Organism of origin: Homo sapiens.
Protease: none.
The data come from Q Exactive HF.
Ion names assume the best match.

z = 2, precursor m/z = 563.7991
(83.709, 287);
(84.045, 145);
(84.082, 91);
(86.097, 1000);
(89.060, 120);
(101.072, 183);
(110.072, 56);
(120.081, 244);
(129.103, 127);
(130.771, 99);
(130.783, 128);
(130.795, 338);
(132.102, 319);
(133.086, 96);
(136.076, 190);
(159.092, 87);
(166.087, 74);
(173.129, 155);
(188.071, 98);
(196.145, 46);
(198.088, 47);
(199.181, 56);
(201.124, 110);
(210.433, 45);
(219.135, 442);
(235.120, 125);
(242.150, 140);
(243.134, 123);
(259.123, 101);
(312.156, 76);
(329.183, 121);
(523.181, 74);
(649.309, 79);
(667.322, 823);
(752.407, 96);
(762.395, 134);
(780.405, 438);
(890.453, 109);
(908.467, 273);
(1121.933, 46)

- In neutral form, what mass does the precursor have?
  1125.584 Da, which is the difference m/z − 1.00728 multiplied by 2.

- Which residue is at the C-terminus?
  L/I, that is, leucine or isoleucine.

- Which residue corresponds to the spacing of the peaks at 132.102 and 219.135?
  A gap of 87.033 fits serine (S), residue mass 87.032.

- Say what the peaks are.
  84.045 -> imm. Q-NH3, 86.097 -> imm. L/I, 101.072 -> imm. Q, 110.072 -> imm. H, 120.081 -> imm. F, 132.102 -> y1, 201.124 -> y2-H2O, 219.135 -> y2, 235.120 -> b2, 242.150 -> int LQ, 329.183 -> y3-H2O, 649.309 -> b6-H2O, 667.322 -> b6, 752.407 -> a7, 762.395 -> b7-H2O, 780.405 -> b7, 890.453 -> b8-H2O, 908.467 -> b8

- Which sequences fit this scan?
  HPIDGFLQSL (confident, 99%)

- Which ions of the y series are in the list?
  y1 and y2.

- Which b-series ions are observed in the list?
  b2, b6, b7 and b8.

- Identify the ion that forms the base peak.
  The signal at m/z 86.097 corresponds to imm. L/I, namely the immonium ion of leucine or isoleucine.